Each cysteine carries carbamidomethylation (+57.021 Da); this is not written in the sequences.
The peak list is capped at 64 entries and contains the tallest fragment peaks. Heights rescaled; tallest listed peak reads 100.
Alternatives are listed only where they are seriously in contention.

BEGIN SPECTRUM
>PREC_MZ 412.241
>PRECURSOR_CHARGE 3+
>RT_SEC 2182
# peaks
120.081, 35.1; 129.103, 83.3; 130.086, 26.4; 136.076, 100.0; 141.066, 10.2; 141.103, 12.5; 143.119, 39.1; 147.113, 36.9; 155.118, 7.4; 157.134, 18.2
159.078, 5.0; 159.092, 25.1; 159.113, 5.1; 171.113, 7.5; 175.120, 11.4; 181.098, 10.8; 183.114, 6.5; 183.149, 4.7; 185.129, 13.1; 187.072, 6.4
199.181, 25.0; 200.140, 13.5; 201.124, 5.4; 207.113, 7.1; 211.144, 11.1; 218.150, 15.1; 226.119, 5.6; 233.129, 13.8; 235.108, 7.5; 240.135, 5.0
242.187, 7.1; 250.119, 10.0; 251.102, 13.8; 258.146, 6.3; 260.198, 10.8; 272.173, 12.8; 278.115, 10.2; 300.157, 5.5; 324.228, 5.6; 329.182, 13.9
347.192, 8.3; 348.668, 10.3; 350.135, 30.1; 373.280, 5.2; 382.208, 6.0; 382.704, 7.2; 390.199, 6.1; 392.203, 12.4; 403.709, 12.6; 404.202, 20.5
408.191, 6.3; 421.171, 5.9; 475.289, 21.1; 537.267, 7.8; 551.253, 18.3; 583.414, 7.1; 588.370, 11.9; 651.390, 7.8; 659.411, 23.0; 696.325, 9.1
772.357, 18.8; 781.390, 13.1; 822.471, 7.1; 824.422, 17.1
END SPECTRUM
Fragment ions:
| m/z | ion |
|---|---|
| 147.113 | y1 +K |
| 218.150 | y2 +A |
| 347.192 | y3 +E |
| 475.289 | y4 +K |
| 588.370 | y5 +I |
| 659.411 | y6 +A |
| 822.471 | y7 +Y |
| 129.103 | y1-18 |
| 130.086 | y1-17 |
| 200.140 | y2-18 |
| 201.124 | y2-17 |
| 329.182 | y3-18 |
| 199.181 | a2 |
| 300.157 | internal LAD |
| 350.135 | internal ADY |
| 421.171 | internal ADYA |
| 136.076 | imm. Y |
Candidates, best first:
1) ILADYAIKEAK	0.99
Modifications: none
Monoisotopic mass: 1233.6969 Da
Share of listed intensity explained: 45%
Protein: DUF1700 domain-containing protein (FUT82_05000, A0A0B7GS69)
Position in protein: 58-68
Residues the ladder does not order: I1-D4

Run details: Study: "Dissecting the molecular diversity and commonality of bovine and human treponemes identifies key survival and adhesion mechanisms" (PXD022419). Sample details: material: cell pellet. Proteolysis was carried out with trypsin. The measurements were made on Q Exactive.